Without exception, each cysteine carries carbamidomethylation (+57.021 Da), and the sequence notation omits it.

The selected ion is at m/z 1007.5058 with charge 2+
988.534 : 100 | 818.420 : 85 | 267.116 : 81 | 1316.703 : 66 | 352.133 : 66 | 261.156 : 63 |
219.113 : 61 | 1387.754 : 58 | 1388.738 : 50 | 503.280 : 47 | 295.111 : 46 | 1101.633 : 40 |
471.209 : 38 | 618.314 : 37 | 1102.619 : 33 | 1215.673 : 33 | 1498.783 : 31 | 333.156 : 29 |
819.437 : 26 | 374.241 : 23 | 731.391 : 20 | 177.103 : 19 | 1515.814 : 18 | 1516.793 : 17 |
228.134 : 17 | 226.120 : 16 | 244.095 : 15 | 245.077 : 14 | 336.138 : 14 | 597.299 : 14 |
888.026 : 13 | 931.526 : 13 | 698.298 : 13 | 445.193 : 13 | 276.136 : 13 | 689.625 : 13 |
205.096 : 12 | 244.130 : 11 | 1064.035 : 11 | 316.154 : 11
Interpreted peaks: 261.156 -> y2, 374.241 -> y3, 503.280 -> y4, 618.314 -> y5, 731.391 -> y6, 818.420 -> y7, 931.526 -> y8, 988.534 -> y9, 1101.633 -> y10, 1215.673 -> y11, 1316.703 -> y12, 1387.754 -> y13, 1515.814 -> y14, 295.111 -> b2, 352.133 -> b3, 698.298 -> b6, 244.130 -> y2-NH3, 1498.783 -> y14-NH3, 267.116 -> a2, 177.103 -> GF-CO internal, 205.096 -> GF internal, 228.134 -> NL internal, 245.077 -> DE internal, 276.136 -> FQ internal, 316.154 -> SID internal, 333.156 -> GFQ internal, 336.138 -> MGF internal, 445.193 -> SIDE internal
Call: YMGFQATNLGISIDEINK 99%
Mods: none
Chemical formula: C89H140N22O29S
Mass error: +4.6 ppm
Matched intensity: 76%
Backbone bonds with an ion: 15 of 17
Neutral mass: 2012.997 Da
Order not shown by the fragments: Y1-M2, N17-K18

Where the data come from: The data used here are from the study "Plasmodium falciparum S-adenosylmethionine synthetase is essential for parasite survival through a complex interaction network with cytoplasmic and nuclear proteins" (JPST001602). Sample conditions: organism: Plasmodium falciparum; strain: NF54; extract: streptavidin pull-down of biotinylated proteins; method: nanoLC-MS/MS Orbitrap Exploris 480 DDA positive mode. Protein digestion was performed with trypsin. Fragmentation mode: HCD.